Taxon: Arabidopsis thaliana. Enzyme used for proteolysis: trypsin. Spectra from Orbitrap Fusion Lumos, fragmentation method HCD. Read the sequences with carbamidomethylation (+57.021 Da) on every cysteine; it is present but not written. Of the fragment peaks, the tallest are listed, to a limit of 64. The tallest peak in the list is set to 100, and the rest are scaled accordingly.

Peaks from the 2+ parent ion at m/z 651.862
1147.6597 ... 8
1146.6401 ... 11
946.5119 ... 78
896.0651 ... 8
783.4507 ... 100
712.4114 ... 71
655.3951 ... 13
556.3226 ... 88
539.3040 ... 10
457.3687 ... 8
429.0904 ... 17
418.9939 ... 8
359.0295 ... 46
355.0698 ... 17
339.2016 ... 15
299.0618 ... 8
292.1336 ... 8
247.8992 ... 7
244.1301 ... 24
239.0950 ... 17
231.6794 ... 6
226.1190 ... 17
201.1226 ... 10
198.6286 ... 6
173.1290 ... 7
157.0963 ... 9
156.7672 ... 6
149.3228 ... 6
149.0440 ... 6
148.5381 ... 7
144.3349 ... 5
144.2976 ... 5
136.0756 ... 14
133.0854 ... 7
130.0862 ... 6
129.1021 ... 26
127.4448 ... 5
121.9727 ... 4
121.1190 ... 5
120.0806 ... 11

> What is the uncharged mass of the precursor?
Computed: 1301.709 Da. Method: (m/z − 1.00728) × 2.

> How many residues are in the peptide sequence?
13 residues.

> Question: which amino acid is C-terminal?
Residue: arginine (R).

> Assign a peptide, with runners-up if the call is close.
GVSLYAGVPLNGR 99%

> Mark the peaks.
y8 at 783.4507, y5 at 556.3226, y9 at 946.5119, y7 at 712.4114, a2 at 129.1021, b3 at 244.1301, b3-H2O at 226.1190, b4-H2O at 339.2016, Y immonium at 136.0756, y6 at 655.3951, y11 at 1146.6401, y5-NH3 at 539.3040, int(SL) at 201.1226, b2 at 157.0963, int(SL-CO) at 173.1290

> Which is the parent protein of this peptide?
Subtilisin-like protease SBT1.6 (SBT1.6, O49607), residues 352 to 364.

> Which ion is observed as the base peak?
The ion y8 gives the peak at m/z 783.4507; it corresponds to the last 8 residues (AGVPLNGR), charge 1+.

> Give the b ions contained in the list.
b2 and b3.

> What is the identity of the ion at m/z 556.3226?
The annotation at m/z 556.3226 is y5, which stands for the last 5 residues (PLNGR), charge 1+.